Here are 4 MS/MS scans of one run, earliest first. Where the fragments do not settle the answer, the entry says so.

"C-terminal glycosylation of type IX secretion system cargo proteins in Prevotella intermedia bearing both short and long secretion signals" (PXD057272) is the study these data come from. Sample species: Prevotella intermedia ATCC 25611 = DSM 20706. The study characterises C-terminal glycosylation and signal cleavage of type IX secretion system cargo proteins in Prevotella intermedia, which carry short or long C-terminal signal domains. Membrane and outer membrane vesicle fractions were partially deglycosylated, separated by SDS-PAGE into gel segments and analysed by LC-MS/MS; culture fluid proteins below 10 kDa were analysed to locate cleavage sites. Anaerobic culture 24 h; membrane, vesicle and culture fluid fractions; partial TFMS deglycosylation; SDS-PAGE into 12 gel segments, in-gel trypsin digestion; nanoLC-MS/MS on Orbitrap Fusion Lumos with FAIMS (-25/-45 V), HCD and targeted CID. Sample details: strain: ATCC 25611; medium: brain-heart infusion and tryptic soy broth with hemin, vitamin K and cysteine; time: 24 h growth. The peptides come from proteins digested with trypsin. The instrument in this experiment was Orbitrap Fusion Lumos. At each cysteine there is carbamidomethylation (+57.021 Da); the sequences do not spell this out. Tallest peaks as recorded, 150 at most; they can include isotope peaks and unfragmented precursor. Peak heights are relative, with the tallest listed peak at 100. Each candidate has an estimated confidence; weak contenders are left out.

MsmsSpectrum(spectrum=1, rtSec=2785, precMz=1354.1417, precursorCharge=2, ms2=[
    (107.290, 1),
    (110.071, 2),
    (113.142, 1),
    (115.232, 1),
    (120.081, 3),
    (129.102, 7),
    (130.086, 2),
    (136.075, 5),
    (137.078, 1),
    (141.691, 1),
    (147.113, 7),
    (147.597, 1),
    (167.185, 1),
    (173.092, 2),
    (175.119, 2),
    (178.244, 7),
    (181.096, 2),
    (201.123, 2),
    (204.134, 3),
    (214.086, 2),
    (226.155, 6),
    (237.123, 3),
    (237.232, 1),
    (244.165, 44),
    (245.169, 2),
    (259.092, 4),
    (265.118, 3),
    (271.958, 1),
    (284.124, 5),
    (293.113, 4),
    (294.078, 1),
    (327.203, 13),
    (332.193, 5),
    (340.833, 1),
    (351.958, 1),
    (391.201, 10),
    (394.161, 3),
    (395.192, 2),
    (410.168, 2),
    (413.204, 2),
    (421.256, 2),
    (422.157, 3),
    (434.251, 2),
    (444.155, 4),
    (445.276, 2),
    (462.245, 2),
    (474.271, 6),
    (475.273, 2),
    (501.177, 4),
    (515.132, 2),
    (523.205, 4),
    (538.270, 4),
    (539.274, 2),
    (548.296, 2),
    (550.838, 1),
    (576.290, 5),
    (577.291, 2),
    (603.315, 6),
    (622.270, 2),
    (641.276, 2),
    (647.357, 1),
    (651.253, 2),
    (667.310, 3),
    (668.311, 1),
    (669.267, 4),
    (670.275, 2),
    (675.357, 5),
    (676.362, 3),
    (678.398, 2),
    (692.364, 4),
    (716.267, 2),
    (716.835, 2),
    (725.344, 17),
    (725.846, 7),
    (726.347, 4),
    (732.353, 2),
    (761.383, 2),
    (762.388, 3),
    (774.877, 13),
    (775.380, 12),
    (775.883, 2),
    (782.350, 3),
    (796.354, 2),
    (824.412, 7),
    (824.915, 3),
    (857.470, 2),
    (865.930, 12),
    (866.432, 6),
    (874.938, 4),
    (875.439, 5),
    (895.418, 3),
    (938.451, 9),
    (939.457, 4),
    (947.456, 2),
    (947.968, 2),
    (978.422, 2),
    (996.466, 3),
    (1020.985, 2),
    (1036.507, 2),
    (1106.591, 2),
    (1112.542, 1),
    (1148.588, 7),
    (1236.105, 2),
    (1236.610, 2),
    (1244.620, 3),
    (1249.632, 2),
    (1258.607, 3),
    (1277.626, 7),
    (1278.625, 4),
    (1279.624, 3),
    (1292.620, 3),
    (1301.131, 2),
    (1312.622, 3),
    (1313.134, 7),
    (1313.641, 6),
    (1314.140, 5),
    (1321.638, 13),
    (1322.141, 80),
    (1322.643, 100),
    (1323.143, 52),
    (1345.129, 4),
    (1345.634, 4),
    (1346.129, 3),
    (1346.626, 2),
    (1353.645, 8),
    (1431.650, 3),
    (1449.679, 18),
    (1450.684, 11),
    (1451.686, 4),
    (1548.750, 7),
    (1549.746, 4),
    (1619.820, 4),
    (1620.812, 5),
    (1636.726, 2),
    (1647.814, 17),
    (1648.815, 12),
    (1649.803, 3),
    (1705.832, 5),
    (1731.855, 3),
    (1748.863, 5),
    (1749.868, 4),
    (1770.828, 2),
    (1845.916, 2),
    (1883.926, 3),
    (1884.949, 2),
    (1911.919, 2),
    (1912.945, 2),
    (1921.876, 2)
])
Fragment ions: 120.081 immonium F, 129.102 y1-H2O+, 130.086 y1-NH3+, 136.075 immonium Y, 137.078 immonium Y isotope, 147.113 y1+, 201.123 int. VT, 226.155 y2-H2O+, 237.123 int. TY-CO, 244.165 y2+, 245.169 y2+ isotope, 259.092 int. EE, 265.118 int. TY, 284.124 b2+, 293.113 int. YE, 327.203 y3-CH4SO+, 391.201 y3+, 394.161 int. TYE, 422.157 int. YEE, 444.155 b3+, 474.271 y4-CH4SO+, 475.273 y4-CH4SO+ isotope, 501.177 b4+, 523.205 int. TYEE, 538.270 y4+, 539.274 y4+ isotope, 603.315 y5-CH4SO+, 641.276 a6+, 651.253 b6-H2O+, 667.310 y5+, 668.311 y5+ isotope, 669.267 b6+, 670.275 b6+ isotope, 716.835 b13-NH3++, 725.344 b13++, 725.846 b13++ isotope, 726.347 b13++ 2nd isotope, 732.353 y6-CH4SO+, 774.877 b14++, 775.380 b14++ isotope, 775.883 b14++ 2nd isotope, 782.350 b7+, 796.354 y6+, 824.412 b15++, 824.915 b15++ isotope, 865.930 b16-H2O++, 866.432 b16-H2O++ isotope, 874.938 b16++, 875.439 b16++ isotope, 895.418 y7-CH4SO+, 938.451 b8+, 939.457 b8+ isotope, 947.456 b17-H2O++, 996.466 y8-CH4SO+, 1020.985 b18++, 1148.588 b10+, 1249.632 a11+, 1258.607 y10+, 1277.626 b11+, 1278.625 b11+ isotope, 1279.624 b11+ 2nd isotope, 1322.141 parent-CH4SO++, 1322.643 parent-CH4SO++ isotope, 1323.143 parent-CH4SO++ 2nd isotope, 1345.129 parent-H2O++, 1345.634 parent-H2O++ isotope, 1346.129 parent-H2O++ 2nd isotope, 1346.626 parent-H2O++ 3rd isotope, 1449.679 b13+, 1450.684 b13+ isotope, 1451.686 b13+ 2nd isotope, 1548.750 b14+, 1549.746 b14+ isotope, 1619.820 a15+, 1620.812 a15+ isotope, 1647.814 b15+, 1648.815 b15+ isotope, 1705.832 y15-CH4SO+, 1748.863 b16+, 1749.868 b16+ isotope, 1883.926 a17+, 1911.919 b17+
Top hit: (+26)-EQCGPALRPIEGDVVTYEEFM(ox)PK 0.80

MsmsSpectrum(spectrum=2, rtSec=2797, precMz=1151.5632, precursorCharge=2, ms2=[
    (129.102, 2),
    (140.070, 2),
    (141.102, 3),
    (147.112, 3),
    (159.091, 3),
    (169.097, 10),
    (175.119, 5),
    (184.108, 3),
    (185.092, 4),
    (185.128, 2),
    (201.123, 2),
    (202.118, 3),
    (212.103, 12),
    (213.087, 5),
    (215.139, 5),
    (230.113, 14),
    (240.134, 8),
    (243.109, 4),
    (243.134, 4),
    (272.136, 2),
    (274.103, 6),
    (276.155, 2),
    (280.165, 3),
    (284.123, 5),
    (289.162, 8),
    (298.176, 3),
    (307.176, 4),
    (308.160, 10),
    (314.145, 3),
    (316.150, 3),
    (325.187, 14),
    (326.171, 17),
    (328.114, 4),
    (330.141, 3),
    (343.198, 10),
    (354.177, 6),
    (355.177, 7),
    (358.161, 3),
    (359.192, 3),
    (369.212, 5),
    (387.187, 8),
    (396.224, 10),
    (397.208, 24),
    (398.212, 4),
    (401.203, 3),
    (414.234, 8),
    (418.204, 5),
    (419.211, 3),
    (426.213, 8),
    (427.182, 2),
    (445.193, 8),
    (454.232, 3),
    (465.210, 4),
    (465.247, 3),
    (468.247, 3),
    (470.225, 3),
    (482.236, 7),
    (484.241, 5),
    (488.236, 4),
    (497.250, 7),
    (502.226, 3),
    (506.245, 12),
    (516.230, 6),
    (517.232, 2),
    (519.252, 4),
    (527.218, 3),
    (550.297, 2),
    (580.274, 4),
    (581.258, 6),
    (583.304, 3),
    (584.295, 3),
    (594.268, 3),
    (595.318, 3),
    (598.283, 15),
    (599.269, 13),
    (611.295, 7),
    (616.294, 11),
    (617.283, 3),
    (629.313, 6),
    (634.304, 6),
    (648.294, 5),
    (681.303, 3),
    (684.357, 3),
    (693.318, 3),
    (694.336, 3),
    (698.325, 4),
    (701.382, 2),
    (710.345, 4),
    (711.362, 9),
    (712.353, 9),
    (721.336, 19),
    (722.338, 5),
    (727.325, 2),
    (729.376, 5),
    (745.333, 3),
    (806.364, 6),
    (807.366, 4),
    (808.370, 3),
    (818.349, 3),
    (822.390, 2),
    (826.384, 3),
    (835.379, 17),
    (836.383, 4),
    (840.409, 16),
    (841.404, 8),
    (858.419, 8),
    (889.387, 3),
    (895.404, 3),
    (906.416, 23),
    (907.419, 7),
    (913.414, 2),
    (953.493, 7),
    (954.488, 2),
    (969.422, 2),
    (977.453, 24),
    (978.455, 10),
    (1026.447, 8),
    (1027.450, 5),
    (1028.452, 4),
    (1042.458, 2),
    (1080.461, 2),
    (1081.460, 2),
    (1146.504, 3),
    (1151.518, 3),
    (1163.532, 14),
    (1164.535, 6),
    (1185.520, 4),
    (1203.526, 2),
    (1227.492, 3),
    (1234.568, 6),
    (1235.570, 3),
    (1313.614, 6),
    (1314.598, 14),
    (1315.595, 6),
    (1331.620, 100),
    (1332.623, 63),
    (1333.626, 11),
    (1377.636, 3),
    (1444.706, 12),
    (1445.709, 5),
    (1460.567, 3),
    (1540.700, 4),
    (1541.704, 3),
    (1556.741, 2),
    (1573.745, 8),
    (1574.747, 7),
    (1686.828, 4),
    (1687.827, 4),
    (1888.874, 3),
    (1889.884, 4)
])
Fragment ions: 129.102 y1-H2O+, 141.102 int. PA-CO, 147.112 y1+, 159.091 immonium W, 169.097 int. PA, 185.128 int. LA, 202.118 a2+, 212.103 b2-H2O+, 213.087 b2-NH3+, 215.139 int. TL, 230.113 b2+, 243.134 int. IE, 274.103 int. ASD, 276.155 y2+, 316.150 int. SDI, 325.187 b3-H2O+, 326.171 b3-NH3+, 330.141 int. NSQ, 343.198 b3+, 355.177 int. PAW, 358.161 int. DIE, 387.187 int. LASD, 396.224 b4-H2O+, 397.208 b4-NH3+, 398.212 b4-NH3+ isotope, 401.203 y3-H2O+, 414.234 b4+, 426.213 int. PAWA, 445.193 int. SDIE, 484.241 b5-NH3+, 488.236 y4-H2O+, 497.250 int. PAWAA, 506.245 y4+, 598.283 b6-H2O+, 599.269 b6-NH3+, 611.295 int. PAWAAN, 616.294 b6+, 617.283 y5-NH3+, 634.304 y5+, 701.382 a7+, 711.362 b7-H2O+, 712.353 b7-NH3+, 721.336 y6+, 722.338 y6+ isotope, 729.376 b7+, 818.349 y7-NH3+, 835.379 y7+, 836.383 y7+ isotope, 840.409 b8-H2O+, 841.404 b8-H2O+ isotope, 858.419 b8+, 889.387 y8-NH3+, 906.416 y8+, 907.419 y8+ isotope, 953.493 b9-H2O+, 977.453 y9+, 978.455 y9+ isotope, 1146.504 y10-NH3+, 1163.532 y10+, 1164.535 y10+ isotope, 1234.568 y11+, 1235.570 y11+ isotope, 1313.614 y12-H2O+, 1314.598 y12-NH3+, 1315.595 y12-NH3+ isotope, 1331.620 y12+, 1332.623 y12+ isotope, 1333.626 y12+ 2nd isotope, 1444.706 y13+, 1445.709 y13+ isotope, 1573.745 y14+, 1574.747 y14+ isotope, 1686.828 y15+, 1687.827 y15+ isotope, 1888.874 y17+, 1889.884 y17+ isotope
Top hit: QTLASDIEIPAWAANSQSE(me)EK 0.45; alternatively QTLASDIEIPAWAANSQSEE(me)K 0.45
Positional isomers that this scan does not fully resolve.

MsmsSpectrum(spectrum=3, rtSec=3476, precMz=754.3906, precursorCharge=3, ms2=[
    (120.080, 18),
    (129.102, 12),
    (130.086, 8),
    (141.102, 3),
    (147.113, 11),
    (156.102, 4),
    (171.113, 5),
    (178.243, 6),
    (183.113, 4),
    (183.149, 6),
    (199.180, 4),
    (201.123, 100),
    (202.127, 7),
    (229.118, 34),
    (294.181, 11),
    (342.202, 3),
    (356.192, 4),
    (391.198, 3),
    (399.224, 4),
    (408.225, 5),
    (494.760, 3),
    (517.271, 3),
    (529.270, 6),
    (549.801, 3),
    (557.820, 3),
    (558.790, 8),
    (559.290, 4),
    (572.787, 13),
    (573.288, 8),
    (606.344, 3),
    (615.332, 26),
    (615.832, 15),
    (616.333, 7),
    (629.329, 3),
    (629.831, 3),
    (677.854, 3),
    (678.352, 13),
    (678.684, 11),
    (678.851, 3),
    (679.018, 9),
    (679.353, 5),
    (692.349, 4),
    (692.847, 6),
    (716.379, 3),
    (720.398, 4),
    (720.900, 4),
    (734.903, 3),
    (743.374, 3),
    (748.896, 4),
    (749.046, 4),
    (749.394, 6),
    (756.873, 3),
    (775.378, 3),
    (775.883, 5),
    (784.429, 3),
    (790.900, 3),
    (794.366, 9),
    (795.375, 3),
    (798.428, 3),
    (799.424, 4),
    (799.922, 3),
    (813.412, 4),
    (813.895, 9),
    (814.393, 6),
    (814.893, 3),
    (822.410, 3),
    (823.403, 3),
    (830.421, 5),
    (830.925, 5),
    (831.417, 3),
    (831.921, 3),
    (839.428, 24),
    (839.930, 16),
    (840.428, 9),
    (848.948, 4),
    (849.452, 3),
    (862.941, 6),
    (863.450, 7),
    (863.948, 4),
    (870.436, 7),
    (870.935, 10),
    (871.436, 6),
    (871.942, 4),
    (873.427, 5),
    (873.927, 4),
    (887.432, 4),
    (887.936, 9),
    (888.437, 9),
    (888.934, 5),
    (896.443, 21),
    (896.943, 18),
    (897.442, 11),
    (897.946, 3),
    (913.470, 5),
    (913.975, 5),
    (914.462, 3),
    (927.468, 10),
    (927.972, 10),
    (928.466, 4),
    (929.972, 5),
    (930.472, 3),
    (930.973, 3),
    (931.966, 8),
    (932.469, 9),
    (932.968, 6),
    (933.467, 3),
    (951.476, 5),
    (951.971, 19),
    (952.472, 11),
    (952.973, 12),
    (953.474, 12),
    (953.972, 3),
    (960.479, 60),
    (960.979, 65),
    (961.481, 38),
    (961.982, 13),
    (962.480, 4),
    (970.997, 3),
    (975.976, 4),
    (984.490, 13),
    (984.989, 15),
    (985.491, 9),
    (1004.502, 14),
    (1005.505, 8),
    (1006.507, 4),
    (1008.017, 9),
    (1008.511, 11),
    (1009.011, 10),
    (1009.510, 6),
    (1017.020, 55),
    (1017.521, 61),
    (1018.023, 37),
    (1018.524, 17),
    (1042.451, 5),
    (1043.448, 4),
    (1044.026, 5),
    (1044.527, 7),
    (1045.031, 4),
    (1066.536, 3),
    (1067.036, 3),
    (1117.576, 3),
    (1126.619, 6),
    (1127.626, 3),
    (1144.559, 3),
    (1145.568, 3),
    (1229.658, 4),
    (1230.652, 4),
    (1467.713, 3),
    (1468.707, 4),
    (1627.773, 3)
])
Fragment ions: no ion series assigned
Top hit: no peptide assigned

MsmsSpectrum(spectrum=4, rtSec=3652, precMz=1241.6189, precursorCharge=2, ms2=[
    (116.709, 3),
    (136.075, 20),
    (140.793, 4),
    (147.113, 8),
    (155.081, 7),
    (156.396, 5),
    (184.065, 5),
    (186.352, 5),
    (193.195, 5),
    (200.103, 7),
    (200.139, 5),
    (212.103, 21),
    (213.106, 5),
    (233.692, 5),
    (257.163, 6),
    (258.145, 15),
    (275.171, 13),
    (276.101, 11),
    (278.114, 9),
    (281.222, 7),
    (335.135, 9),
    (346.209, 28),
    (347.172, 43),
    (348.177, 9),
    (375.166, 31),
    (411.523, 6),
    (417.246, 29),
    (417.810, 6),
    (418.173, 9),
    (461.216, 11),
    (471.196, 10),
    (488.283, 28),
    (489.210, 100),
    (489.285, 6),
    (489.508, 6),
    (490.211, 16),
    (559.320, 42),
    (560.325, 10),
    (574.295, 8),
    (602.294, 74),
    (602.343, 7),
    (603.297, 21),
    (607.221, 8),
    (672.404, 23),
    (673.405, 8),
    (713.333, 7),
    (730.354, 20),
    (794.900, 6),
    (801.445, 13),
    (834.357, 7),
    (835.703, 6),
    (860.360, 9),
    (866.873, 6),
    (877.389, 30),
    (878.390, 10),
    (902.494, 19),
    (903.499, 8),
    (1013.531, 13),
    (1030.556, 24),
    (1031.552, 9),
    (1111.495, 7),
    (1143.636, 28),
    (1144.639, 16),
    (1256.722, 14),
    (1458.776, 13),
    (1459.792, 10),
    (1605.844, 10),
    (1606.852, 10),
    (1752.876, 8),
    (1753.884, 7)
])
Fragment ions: 136.075 immonium Y, 147.113 y1+, 155.081 b2+, 200.103 int. AQ, 212.103 b3+, 213.106 b3+ isotope, 257.163 y2-H2O+, 258.145 y2-NH3+, 275.171 y2+, 276.101 int. QM(ox), 278.114 int. YN, 335.135 int. GYN, 346.209 y3+, 347.172 a4+, 348.177 a4+ isotope, 375.166 b4+, 417.246 y4+, 461.216 a5+, 471.196 b5-H2O+, 488.283 y5+, 489.210 b5+, 489.285 y5+ isotope, 490.211 b5+ isotope, 559.320 y6+, 560.325 y6+ isotope, 574.295 a6+, 602.294 b6+, 603.297 b6+ isotope, 672.404 y7+, 673.405 y7+ isotope, 730.354 b7+, 801.445 y8+, 860.360 b8-NH3+, 877.389 b8+, 878.390 b8+ isotope, 902.494 y9+, 903.499 y9+ isotope, 1013.531 y10-NH3+, 1030.556 y10+, 1031.552 y10+ isotope, 1111.495 b10+, 1143.636 y11+, 1144.639 y11+ isotope, 1256.722 y12+, 1458.776 y14+, 1605.844 y15+, 1606.852 y15+ isotope, 1752.876 y16+, 1753.884 y16+ isotope
Top hit: (+26)-AGGYNIQM(ox)FSDILQTEIAAAAQK 0.90
Intensity explained: 88%